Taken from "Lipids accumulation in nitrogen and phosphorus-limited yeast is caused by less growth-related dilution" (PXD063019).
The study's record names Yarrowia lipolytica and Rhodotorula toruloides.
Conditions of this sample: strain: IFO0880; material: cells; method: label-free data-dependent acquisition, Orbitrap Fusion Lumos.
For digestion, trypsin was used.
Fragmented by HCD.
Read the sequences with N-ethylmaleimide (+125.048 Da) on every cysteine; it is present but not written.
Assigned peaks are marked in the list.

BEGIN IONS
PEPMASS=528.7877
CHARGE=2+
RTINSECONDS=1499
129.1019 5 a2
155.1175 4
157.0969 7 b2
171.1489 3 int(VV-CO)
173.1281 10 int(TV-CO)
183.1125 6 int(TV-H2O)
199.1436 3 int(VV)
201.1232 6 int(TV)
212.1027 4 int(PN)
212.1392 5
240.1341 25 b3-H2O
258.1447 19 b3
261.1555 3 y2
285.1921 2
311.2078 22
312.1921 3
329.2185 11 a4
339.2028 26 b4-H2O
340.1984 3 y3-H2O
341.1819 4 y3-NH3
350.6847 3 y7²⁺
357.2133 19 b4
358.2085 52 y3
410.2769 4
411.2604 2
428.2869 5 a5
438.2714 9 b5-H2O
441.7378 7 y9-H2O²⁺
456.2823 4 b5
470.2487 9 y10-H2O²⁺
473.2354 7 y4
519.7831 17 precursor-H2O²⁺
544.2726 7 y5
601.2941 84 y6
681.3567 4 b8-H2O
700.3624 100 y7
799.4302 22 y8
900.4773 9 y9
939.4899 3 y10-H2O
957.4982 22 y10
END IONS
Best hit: VGTVVGADPNK, high
Mods: none; Theoretical neutral mass: 1055.5611 Da; Mass error: -0.3 ppm; Neutral mass: 1055.561 Da; Residues whose order the peaks leave open: N10-K11